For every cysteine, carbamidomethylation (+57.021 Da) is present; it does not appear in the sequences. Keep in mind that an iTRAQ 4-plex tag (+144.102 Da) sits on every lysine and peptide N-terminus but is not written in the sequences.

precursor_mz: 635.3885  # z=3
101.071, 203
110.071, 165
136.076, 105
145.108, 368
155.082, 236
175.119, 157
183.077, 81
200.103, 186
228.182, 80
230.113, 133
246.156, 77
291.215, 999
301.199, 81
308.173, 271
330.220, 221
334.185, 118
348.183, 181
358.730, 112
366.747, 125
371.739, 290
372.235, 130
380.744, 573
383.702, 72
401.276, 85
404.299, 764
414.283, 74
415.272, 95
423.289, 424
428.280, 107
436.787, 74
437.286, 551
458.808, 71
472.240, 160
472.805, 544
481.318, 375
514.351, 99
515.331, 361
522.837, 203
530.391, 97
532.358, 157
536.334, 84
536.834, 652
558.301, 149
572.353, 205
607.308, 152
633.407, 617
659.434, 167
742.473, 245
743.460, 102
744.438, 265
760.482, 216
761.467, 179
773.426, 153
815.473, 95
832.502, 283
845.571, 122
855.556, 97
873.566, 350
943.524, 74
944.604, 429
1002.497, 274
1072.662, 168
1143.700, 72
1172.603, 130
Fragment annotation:
101.07 imm(Q)
145.11 whole tag
200.10 AQ internal
230.11 QT internal
291.22 y1
330.22 b3(2+)
371.74 b4-18(2+)
372.24 b4-17(2+)
380.74 b4(2+)
404.30 y2
428.28 b5-18(2+)
437.29 b5(2+)
472.81 b6(2+)
514.35 y3-18
515.33 y3-17
530.39 b2
532.36 y3
536.83 b7(2+)
572.35 b8(2+)
633.41 y4
659.43 b3
742.47 b4-18
743.46 b4-17
744.44 y5-17
760.48 b4
761.47 y5
815.47 y6-17
832.50 y6
845.57 a5
855.56 b5-18
873.57 b5
944.60 b6
1072.66 b7
1143.70 b8
Top hit: LKETLAQAQTQLK (almost certain, 99%)
Chemical formula: C76[13C]9H150N21[15N]3O24
Bond coverage: 11 of 12
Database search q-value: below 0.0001
Protein match: Tektin-1 (Tekt1, Q9DAJ2)
Protein positions: 351-363

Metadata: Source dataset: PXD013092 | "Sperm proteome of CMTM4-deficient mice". Derived from Mus musculus. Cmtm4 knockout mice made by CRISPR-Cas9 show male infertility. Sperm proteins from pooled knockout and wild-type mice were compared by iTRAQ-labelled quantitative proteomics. Enzyme: trypsin. The measurements were made on Q Exactive.